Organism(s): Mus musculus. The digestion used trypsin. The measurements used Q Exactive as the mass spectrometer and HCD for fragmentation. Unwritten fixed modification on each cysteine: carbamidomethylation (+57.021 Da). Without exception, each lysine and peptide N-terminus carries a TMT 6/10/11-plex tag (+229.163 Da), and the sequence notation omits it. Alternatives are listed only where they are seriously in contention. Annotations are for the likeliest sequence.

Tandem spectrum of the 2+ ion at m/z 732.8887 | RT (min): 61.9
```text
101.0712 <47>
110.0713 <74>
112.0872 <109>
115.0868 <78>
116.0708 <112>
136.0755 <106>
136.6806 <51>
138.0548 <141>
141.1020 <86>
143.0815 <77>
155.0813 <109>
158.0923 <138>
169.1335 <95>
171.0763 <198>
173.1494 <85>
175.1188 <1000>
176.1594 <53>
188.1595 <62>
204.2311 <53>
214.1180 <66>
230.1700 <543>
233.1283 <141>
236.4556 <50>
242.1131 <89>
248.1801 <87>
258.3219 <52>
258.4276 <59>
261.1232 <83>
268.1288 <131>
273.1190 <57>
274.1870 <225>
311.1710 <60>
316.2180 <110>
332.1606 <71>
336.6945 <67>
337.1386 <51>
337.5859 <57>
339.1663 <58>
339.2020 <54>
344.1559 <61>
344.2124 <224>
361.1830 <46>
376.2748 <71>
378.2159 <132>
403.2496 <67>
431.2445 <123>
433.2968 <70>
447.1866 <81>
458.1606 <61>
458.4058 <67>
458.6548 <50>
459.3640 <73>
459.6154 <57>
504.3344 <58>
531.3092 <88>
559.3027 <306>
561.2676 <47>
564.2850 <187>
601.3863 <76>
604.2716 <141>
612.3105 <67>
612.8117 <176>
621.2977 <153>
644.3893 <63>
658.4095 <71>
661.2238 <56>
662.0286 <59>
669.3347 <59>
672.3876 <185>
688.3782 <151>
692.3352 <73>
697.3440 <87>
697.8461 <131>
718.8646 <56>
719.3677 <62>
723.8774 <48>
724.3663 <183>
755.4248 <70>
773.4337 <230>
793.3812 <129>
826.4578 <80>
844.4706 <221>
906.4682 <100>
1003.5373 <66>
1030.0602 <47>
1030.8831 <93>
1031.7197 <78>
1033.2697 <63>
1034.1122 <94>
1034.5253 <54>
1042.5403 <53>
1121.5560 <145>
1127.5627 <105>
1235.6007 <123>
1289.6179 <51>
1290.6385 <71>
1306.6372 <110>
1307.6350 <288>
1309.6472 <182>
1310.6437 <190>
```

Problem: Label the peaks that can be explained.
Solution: 101.07 (Imm-Q), 112.09 (Imm-R-NH3), 136.08 (Imm-Y), 158.09 (y1-NH3), 175.12 (y1), 230.17 (tag ion), 273.12 (y2-NH3), 316.22 (a1), 332.16 (int APY), 344.16 (y3-NH3), 344.21 (b1), 361.18 (y3), 403.25 (a2), 431.24 (b2), 447.19 (int PYAD), 531.31 (a3), 559.30 (b3), 604.27 (y5-NH3), 621.30 (y5), 644.39 (a4), 672.39 (b4), 692.34 (y6), 723.88 (precursor-H2O++), 724.37 (precursor-NH3++), 755.42 (b5-H2O), 773.43 (b5), 793.38 (y7), 826.46 (b6-H2O), 844.47 (b6), 906.47 (y8), 1034.53 (y9), 1121.56 (y10), 1290.64 (b10)

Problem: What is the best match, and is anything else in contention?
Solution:
1. NSQITAPYADR (near certain, 99%)

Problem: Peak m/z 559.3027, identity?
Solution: The identity of the m/z 559.3027 peak is b3: the first 3 residues (NSQ), charge 1+.

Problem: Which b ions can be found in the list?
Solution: b1, b2, b3, b4, b5, b6 and b10.